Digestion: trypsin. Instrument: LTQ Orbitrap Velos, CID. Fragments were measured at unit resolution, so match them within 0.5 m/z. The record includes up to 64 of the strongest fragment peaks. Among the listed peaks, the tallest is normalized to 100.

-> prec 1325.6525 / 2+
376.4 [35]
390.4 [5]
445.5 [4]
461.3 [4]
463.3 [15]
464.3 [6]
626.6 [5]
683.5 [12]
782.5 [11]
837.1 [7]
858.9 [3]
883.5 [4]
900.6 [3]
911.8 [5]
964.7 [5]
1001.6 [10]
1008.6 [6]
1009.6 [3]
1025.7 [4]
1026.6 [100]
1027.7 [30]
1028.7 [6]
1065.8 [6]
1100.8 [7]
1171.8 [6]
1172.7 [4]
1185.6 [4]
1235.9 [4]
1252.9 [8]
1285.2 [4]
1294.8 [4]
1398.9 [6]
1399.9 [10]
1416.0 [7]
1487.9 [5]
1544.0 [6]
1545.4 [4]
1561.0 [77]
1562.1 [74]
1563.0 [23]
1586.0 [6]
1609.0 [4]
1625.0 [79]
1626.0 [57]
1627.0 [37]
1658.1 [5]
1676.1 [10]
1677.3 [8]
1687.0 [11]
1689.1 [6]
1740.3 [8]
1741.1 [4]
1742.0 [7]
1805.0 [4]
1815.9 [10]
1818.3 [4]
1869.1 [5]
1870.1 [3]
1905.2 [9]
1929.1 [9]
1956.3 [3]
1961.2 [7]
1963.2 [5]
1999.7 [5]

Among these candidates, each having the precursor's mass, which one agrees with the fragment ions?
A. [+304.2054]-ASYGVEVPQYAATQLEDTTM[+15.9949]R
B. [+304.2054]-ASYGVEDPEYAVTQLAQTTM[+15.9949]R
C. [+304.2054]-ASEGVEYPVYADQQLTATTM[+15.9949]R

Answer B: [+304.2054]-ASYGVEDPEYAVTQLAQTTM[+15.9949]R.

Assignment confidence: high
Fragment matches:
- b(1), 376.4
- b(2)-H2O, 445.5
- b(2), 463.3
- b(2) 13C, 464.3
- b(3), 626.6
- b(4), 683.5
- b(5), 782.5
- a(6), 883.5
- b(6), 911.8
- y(8), 964.7
- b(7)-H2O, 1008.6
- b(7)-H2O 13C, 1009.6
- b(7), 1026.6
- b(7) 13C, 1027.7
- y(9), 1065.8
- y(11), 1235.9
- b(9), 1252.9
- y(12), 1398.9
- b(10), 1416.0
- b(12), 1586.0
- y(14), 1625.0
- y(14) 13C, 1626.0
- b(13), 1687.0
- y(16), 1869.1
- y(16) 13C, 1870.1